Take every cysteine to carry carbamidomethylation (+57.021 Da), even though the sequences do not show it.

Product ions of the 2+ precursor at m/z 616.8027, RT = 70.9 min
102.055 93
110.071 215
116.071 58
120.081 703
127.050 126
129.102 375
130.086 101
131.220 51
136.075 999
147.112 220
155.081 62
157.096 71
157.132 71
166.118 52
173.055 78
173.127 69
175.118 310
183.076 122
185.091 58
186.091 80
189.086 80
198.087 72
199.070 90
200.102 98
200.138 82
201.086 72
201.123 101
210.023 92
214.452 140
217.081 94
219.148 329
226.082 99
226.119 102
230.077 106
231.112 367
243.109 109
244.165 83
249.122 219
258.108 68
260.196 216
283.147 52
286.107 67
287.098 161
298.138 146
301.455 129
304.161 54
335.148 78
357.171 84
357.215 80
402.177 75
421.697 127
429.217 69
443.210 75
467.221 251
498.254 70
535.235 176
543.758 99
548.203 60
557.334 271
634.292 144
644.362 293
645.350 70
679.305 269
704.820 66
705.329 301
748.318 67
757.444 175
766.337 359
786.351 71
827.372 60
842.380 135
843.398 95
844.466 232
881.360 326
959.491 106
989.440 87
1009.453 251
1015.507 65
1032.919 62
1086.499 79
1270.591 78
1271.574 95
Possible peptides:
1) GDTDSLSPEALK | 90%
Calculated mass: 1231.5932 Da
Precursor error: -1.9 ppm
Explained intensity: 18%
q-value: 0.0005
Measured neutral mass: 1231.591 Da
Stretches of unproven order: G1-D2, P8-A10
Interpreted peaks: {"102.055": "imm(E)", "129.102": "y(1)-H2O", "130.086": "y(1)-NH3", "147.112": "y(1)", "173.055": "b(2)", "260.196": "y(2)", "557.334": "y(5)", "644.362": "y(6)", "757.444": "y(7)", "844.466": "y(8)", "959.491": "y(9)", "1086.499": "b(11)"}
Probable co-eluting peptide: EFYGDNIKDSPDYER, 3+, precursor 616.61. Ions: y(1) 175.118, y(2) 304.161, y(3) 467.221, y(5) 679.305, y(6) 766.337, y(7) 881.360, y(8) 1009.453

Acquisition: The biological material was derived from Sus scrofa domesticus. Protease for the digest: trypsin. The mass spectrometer used was Q Exactive HF, with HCD as the fragmentation method.